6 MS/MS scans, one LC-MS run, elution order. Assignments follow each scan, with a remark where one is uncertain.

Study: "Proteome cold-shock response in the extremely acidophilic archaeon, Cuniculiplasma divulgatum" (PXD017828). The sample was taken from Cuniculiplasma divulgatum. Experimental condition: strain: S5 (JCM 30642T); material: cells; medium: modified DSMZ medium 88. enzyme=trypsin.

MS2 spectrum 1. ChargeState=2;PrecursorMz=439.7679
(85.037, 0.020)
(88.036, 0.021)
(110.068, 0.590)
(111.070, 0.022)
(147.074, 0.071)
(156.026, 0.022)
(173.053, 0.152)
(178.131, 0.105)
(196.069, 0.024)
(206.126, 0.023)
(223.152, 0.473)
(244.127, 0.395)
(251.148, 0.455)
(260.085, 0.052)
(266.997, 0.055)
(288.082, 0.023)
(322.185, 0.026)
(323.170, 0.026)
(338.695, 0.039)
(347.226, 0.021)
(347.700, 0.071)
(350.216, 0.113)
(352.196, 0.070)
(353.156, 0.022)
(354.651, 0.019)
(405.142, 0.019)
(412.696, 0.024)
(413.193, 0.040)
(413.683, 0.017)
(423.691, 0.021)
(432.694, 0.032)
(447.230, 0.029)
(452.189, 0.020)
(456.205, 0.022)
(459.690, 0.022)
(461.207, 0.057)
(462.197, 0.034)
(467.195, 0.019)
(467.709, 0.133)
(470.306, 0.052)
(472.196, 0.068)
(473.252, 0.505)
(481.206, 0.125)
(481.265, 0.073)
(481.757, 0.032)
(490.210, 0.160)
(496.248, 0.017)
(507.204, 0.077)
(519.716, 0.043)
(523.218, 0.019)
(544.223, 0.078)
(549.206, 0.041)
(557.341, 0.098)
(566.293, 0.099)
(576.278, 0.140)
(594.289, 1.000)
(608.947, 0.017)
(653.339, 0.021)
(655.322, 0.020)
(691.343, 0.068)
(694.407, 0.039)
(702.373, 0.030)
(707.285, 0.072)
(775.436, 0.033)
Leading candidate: AIHSPVVR
Match confidence: 80%
Other contenders: none
Identified fragments:
470.306  y4
557.341  y5
694.407  y6
347.700  y6(2+)
322.185  b3
338.695  y6-18(2+)

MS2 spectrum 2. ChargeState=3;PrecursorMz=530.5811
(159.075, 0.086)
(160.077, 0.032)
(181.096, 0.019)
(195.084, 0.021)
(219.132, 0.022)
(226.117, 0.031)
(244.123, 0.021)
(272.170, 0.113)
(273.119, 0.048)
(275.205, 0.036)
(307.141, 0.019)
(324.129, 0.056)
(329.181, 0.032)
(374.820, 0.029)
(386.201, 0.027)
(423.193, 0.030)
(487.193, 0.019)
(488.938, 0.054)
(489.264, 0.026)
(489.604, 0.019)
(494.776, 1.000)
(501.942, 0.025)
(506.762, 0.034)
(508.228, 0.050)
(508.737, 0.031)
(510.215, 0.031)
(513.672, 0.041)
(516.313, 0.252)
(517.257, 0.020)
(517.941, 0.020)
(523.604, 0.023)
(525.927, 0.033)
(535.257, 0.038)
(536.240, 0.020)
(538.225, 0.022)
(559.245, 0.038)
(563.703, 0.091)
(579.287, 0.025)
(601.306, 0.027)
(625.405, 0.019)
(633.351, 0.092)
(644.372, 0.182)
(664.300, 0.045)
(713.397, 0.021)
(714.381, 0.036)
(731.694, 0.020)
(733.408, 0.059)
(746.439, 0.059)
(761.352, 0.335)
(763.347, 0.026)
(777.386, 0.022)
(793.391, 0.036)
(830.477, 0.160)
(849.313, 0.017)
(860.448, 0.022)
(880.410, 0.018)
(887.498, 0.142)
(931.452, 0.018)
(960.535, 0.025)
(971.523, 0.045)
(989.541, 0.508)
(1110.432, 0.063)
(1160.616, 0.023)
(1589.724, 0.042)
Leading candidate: FQHINDYIDGDPR
Match confidence: 60%
Other contenders: none
Identified fragments:
272.170  y2
559.245  y5
1589.724  prec

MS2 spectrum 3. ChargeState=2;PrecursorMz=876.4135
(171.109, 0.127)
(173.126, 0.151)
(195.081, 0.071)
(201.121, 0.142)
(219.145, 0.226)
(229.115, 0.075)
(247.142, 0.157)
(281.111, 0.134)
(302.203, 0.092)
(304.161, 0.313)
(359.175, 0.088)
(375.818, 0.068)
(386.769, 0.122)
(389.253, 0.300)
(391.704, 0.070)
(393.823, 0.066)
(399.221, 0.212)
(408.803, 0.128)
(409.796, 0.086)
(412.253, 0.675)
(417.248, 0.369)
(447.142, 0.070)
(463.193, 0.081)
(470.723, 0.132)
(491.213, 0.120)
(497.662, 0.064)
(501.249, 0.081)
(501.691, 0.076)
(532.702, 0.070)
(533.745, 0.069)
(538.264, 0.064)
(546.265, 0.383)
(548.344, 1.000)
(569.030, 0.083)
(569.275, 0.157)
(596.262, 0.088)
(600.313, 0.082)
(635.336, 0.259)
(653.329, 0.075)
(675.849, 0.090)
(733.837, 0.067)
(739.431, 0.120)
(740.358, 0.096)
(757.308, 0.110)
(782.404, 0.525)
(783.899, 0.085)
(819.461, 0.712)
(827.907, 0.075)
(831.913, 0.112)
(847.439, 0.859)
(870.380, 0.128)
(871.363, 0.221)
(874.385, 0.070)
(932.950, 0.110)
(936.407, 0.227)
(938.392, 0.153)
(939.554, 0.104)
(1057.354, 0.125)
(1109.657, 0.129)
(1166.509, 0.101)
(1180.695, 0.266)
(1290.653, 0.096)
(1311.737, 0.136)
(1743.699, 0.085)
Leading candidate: VHEDFENVFSNLSSK
Match confidence: 90%
Other contenders: none
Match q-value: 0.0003
Identified fragments:
635.336  y6
782.404  y7
391.704  y7(2+)
757.308  b6
871.363  b7
463.193  b4-18

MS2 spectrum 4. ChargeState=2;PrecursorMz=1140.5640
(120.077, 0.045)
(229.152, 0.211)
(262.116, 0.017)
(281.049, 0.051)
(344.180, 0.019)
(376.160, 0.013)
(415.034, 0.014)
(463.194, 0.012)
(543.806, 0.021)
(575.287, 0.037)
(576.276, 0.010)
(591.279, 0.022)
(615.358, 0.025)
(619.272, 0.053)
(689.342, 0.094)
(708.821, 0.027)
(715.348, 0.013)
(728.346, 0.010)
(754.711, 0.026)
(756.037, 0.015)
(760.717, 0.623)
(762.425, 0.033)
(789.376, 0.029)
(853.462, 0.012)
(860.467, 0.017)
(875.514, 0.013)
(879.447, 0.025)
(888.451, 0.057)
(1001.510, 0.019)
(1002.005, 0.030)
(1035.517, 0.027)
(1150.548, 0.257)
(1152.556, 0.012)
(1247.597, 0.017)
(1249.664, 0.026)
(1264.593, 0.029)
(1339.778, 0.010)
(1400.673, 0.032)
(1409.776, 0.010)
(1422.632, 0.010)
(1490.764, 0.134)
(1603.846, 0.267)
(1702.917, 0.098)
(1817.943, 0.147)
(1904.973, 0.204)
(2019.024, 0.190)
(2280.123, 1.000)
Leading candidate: GGFNSDVLIIDTENTFRPER
Match confidence: 90%
Other contenders: none
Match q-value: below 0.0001; Protein's organism: Cuniculiplasma divulgatum
Identified fragments:
1264.593  y10
689.342  y11(2+)
1490.764  y12
1603.846  y13
1702.917  y14
1817.943  y15
1904.973  y16
2019.024  y17
262.116  b3
376.160  b4
463.194  b5
2280.123  prec

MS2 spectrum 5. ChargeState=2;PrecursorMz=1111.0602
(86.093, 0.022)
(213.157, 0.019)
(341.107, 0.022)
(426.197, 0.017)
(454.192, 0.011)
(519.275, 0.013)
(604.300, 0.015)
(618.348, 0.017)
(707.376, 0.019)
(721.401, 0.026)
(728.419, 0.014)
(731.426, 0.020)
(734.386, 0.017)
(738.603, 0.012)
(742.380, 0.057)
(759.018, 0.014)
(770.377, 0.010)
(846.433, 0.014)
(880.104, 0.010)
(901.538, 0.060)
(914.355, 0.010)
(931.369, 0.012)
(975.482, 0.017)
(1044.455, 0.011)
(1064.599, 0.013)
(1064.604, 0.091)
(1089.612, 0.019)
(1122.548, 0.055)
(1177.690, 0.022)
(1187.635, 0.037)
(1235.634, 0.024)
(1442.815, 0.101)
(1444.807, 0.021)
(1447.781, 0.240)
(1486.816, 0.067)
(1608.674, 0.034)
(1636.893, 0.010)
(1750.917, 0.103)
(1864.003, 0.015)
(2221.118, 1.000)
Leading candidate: QGGDIDDTELIYGIIVDKEK
Match confidence: 90%
Other contenders: none
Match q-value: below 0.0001
Identified fragments:
519.275  y4
618.348  y5
731.426  y6
901.538  y8
1064.599  y9
1177.690  y10
1750.917  y15
1864.003  y16
931.369  b9
1044.455  b10
341.107  b4-17
454.192  b5-17
2221.118  prec

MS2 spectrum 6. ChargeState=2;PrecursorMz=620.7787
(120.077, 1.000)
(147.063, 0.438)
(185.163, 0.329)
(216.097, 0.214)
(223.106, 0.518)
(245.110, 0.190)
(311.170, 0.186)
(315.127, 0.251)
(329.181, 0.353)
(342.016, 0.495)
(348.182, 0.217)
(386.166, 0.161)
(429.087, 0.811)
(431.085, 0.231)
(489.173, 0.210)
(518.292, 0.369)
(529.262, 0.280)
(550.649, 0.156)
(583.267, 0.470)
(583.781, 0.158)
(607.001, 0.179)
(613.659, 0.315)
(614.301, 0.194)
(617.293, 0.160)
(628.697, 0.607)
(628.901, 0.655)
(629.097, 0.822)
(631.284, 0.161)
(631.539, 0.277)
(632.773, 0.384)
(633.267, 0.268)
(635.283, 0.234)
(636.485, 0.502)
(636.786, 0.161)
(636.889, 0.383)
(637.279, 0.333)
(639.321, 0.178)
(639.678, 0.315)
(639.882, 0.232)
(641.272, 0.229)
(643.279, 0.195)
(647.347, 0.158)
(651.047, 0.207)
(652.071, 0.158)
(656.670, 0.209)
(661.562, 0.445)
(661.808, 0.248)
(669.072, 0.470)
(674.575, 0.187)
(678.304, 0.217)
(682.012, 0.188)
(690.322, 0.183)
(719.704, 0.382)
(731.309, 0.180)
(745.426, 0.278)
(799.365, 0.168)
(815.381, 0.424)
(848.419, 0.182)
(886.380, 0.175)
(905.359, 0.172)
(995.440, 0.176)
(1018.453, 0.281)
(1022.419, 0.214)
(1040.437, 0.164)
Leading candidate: EEDGAAGFGALFG
Match confidence: 60%
Other contenders: none
Identified fragments:
223.106  y2
905.359  b10
1018.453  b11